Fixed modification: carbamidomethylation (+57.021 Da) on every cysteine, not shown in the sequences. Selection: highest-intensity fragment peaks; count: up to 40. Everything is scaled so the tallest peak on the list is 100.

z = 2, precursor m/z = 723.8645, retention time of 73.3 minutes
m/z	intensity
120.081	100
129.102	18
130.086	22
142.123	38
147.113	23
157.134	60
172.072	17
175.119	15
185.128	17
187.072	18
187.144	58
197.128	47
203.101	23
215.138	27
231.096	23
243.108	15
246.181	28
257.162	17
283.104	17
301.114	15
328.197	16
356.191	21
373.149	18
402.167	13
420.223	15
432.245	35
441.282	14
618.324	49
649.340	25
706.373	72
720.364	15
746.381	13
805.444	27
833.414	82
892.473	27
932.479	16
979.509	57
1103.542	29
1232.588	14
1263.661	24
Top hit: ITEGNVSQWGEVK
Match probability: 0.99
Mods: none
Elemental formula: C63H99N17O22
Theoretical neutral mass: 1445.7151 Da
Explained intensity: 43%
Bond coverage: 9 of 12
Protein: RNA polymerase II degradation factor 1 (KXV57_007049, A0A8H4HSN5)
Residues: 96-108
Protein's organism: Aspergillus fumigatus
Observed mass: 1445.714 Da
Residues the ladder does not order: I1-T2, G4-N5, G10-E11
Assigned peaks: 129.102 = y_1-H2O | 130.086 = y_1-NH3 | 147.113 = y_1 | 187.144 = a_2 | 197.128 = b_2-H2O | 215.138 = b_2 | 246.181 = y_2 | 283.104 = EGN-H2O internal | 301.114 = EGN internal | 373.149 = WGE internal | 432.245 = y_4 | 618.324 = y_5 | 746.381 = y_6 | 833.414 = y_7 | 932.479 = y_8 | 1103.542 = y_10 | 1232.588 = y_11
Probable second peptide in the scan: AIGGGLSSVGGGSSTIK/2 at m/z 724.39, with 185.128 = b_2 | 356.191 = b_5 | 706.373 = y_8 | 805.444 = y_9 | 892.473 = y_10 | 979.509 = y_11

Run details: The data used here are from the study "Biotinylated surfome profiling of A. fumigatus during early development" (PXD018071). The sample was obtained from Aspergillus fumigatus CEA10. Sample conditions: strain: CEA10; extract: SDS buffer extract. Protease: trypsin. Measured on Q Exactive HF.